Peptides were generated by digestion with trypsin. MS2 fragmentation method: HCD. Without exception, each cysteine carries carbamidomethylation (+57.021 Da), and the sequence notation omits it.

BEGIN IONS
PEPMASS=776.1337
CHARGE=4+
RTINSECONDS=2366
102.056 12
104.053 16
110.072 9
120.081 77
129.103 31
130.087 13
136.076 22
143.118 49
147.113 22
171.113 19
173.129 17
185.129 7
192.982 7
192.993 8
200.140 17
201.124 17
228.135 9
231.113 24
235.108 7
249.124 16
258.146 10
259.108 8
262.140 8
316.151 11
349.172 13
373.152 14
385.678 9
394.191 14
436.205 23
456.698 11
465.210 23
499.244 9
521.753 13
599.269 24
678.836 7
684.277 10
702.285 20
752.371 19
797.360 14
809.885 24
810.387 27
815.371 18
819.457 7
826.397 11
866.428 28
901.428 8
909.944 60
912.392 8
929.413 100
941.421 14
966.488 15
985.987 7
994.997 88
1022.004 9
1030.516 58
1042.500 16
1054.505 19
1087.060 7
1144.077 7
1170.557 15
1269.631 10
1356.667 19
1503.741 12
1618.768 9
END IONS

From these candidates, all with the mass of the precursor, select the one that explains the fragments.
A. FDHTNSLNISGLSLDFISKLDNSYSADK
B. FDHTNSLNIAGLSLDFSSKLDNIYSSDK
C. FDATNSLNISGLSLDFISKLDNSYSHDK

B - FDHTNSLNIAGLSLDFSSKLDNIYSSDK. Matched b and y fragment ions: 11 for A, 29 for B and 2 for C.

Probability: 99%
Ion assignments: Imm-H at 110.072, Imm-F at 120.081, y1-H2O at 129.103, y1-NH3 at 130.087, Imm-Y at 136.076, internal GL-CO at 143.118, y1 at 147.113, internal GL at 171.113, internal SL-CO at 173.129, internal IA at 185.129, internal LN-CO at 200.140, internal SL at 201.124, internal LN at 228.135, a2 at 235.108, internal GLS at 258.146, y2 at 262.140, internal SLD at 316.151, y3 at 349.172, y4 at 436.205, b8-NH3(2+) at 456.698, b8(2+) at 465.210, b9(2+) at 521.753, y5 at 599.269, y12(2+) at 678.836, b6-H2O at 684.277, b6 at 702.285, y13(2+) at 752.371, b7-H2O at 797.360, y14(2+) at 809.885, y14(2+) M+1 at 810.387, b7 at 815.371, y7 at 826.397, y15(2+) at 866.428, y16-NH3(2+) at 901.428, y16(2+) at 909.944, b8-NH3 at 912.392, b8 at 929.413, y8 at 941.421, y17(2+) at 966.488, y18-H2O(2+) at 985.987, y18(2+) at 994.997, y19-NH3(2+) at 1022.004, y19(2+) at 1030.516, b9 at 1042.500, y9 at 1054.505, y20(2+) at 1087.060, y21(2+) at 1144.077, b11 at 1170.557, y11 at 1269.631, y12 at 1356.667, y13 at 1503.741, y14 at 1618.768